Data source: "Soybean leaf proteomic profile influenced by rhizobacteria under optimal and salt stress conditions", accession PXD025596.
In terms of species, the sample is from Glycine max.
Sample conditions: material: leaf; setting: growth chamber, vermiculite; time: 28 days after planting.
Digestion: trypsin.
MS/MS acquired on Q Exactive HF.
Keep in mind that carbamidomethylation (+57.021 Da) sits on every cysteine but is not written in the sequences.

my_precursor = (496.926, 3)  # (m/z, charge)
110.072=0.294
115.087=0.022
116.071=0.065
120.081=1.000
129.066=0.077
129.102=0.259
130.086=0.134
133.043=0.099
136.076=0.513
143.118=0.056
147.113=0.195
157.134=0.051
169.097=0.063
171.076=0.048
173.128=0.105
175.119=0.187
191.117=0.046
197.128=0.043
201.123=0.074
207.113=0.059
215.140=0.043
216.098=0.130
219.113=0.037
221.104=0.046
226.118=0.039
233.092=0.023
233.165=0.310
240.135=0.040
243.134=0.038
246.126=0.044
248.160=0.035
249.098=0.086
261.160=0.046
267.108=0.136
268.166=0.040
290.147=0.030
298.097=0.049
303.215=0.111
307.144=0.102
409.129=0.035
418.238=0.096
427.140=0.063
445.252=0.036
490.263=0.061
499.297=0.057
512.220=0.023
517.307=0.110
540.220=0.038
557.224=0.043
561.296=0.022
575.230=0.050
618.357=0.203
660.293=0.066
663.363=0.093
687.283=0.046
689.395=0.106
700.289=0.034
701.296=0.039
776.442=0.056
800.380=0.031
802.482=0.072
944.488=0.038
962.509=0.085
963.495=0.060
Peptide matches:
* FIEHCLATVDRK | 0.99
PTMs: only the fixed ones
Monoisotopic mass: 1487.7555 Da
Intensity explained: 62%
Bonds covered: 9 of 11
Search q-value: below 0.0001
Observed mass: 1487.756 Da
Residues whose order the peaks leave open: F1-I2, E3-H4
Fragment ions:
147.113 y1
303.215 y2
418.238 y3
517.307 y4
618.357 y5
689.395 y6
802.482 y7
962.509 y8
261.160 b2
687.283 b5
800.380 b6
129.102 y1-H2O
130.086 y1-NH3
499.297 y4-H2O
944.488 y8-H2O
233.165 a2
173.128 int(TV-CO)
201.123 int(TV)
215.140 int(IE-CO)
243.134 int(IE)
249.098 int(EH-H2O)
267.108 int(EH)
298.097 int(HC)
409.129 int(EHC-H2O)
427.140 int(EHC)
110.072 immonium H
120.081 immonium F
133.043 immonium C(cam)